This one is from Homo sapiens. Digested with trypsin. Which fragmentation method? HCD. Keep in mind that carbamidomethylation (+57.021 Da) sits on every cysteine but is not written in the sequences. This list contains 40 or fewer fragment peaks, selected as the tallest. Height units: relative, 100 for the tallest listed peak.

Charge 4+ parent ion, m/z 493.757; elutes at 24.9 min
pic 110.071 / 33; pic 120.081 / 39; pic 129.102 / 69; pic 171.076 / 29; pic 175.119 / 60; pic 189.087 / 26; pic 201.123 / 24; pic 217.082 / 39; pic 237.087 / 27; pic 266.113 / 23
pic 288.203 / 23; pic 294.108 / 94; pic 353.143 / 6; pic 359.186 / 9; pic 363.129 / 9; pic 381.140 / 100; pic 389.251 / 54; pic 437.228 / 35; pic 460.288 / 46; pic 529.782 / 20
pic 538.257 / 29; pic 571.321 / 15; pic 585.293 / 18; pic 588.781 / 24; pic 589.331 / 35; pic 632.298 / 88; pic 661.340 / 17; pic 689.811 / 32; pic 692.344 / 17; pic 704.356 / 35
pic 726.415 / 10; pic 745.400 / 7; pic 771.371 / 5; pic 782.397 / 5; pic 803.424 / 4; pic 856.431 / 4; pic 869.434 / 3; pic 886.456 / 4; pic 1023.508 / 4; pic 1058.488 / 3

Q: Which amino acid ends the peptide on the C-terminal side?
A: R, that is, arginine.

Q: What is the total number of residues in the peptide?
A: Residues: 17.

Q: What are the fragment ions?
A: {"175.119": "y1 +R", "288.203": "y2 +I", "389.251": "y3 +T", "460.288": "y4 +A", "589.331": "y5 +E", "704.356": "y6 +D", "803.424": "y7 +V", "359.186": "b3 +MRA", "585.293": "b10++", "692.344": "b12++ +VD", "571.321": "y5-H2O"}

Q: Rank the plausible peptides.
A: MRAPSKPWSQVDEATIR
Chance of being right: 99%
Runners-up: -